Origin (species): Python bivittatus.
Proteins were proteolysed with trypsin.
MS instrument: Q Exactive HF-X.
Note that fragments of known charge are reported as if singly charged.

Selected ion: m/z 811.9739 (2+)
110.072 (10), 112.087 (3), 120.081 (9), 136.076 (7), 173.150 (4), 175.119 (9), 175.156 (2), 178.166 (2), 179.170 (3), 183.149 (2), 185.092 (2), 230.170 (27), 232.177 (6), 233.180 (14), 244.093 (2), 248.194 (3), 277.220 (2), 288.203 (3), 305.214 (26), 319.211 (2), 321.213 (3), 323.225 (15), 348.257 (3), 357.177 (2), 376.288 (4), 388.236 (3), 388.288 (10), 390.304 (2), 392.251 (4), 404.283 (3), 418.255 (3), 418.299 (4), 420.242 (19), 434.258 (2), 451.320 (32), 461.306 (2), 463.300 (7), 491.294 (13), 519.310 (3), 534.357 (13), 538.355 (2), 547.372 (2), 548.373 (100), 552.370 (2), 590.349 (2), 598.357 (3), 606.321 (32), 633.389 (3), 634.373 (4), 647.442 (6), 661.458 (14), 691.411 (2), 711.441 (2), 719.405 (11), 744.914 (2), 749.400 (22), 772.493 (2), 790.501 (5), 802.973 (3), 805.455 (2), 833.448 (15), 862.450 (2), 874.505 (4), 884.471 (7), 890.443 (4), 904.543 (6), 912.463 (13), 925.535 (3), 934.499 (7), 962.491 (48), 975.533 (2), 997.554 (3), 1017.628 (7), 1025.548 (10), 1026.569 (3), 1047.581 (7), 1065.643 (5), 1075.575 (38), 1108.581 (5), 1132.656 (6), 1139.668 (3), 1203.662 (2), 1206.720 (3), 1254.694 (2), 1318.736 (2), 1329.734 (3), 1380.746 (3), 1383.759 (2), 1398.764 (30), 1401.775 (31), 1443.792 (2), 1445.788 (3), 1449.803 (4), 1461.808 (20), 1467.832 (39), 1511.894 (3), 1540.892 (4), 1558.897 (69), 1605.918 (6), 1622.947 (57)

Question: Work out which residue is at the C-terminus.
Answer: It is lysine (K).

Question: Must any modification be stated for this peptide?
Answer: Yes, the peptide carries a TMTpro tag on the N-terminus and a TMTpro tag on K8.

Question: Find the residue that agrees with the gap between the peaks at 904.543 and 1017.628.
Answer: Gap of 113.085 observed, consistent with residue mass 113.084 for leucine or isoleucine (L/I).

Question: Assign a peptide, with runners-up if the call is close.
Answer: (tmtpro)-WDLNELPK(tmtpro)
Certainty: high, 99%
Runners-up: none

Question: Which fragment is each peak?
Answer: 305.21 = intact tag | 357.18 = LNE internal | 451.32 = y1 | 463.30 = a1 | 491.29 = b1 | 548.37 = y2 | 606.32 = b2 | 661.46 = y3 | 691.41 = a3 | 719.41 = b3 | 772.49 = y4-H2O | 790.50 = y4 | 802.97 = precursor-H2O 2+ | 805.46 = a4 | 833.45 = b4 | 904.54 = y5 | 934.50 = a5 | 962.49 = b5 | 1017.63 = y6 | 1047.58 = a6 | 1075.58 = b6 | 1132.66 = y7 | 1622.95 = precursor